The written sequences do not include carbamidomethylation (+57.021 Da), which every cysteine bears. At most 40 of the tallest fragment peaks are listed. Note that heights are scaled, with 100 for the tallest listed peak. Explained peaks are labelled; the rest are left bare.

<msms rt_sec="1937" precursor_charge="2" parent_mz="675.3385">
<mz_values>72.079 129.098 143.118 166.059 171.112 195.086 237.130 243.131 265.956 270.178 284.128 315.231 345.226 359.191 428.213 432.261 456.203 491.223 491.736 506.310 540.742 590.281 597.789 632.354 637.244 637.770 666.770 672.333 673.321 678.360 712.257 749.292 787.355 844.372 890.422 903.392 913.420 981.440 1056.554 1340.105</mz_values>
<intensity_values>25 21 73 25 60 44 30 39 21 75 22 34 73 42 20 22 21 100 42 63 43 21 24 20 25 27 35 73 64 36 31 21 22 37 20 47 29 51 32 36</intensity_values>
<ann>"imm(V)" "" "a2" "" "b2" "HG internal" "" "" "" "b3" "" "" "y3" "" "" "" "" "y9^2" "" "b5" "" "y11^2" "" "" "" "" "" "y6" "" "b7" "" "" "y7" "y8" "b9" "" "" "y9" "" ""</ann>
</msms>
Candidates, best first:
  AVVVHGDPDDLGR [highly likely]
Modified residues: none
Elemental formula: C57H92N18O20
Precursor mass error: -8.2 ppm
Explained intensity: 50%
Backbone bonds with an ion: 8 of 12
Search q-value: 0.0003
Protein: superoxide dismutase (L484_010230, W9RSS6)
Residues: 115-127
Measured neutral mass: 1348.662 Da
Stretches of unproven order: A1-V2, P8-D9, L11-R13

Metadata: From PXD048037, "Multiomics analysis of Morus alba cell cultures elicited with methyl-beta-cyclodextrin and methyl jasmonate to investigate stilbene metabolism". Sample from Morus alba. Conditions of this sample: material: suspension culture cells; extract: total protein, phenol extraction, tryptic digest. Digested with trypsin. How were the spectra acquired? On 6550 iFunnel Q-TOF LC/MS, using CID.